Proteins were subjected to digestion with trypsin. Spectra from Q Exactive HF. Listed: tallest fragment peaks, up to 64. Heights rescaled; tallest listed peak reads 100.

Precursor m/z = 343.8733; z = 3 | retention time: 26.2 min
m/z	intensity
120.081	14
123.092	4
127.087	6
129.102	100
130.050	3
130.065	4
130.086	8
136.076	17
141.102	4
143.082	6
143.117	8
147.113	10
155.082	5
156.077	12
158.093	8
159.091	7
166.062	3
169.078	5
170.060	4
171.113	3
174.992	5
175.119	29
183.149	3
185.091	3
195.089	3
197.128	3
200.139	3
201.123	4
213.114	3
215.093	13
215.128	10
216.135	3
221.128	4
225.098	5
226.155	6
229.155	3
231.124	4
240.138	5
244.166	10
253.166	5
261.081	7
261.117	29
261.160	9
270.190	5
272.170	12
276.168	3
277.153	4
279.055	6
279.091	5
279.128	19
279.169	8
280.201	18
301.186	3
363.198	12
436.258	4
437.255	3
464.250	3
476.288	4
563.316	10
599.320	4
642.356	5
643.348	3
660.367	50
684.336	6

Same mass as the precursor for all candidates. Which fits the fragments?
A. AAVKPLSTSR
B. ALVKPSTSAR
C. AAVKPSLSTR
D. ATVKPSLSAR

Candidate C, AAVKPSLSTR.

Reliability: confident
What each peak is: y1 175.12; y2 276.17; y3 363.20; y4 476.29; y5 563.32; y6 660.37; b2 143.08; y1-NH3 158.09; y6-H2O 642.36; y6-NH3 643.35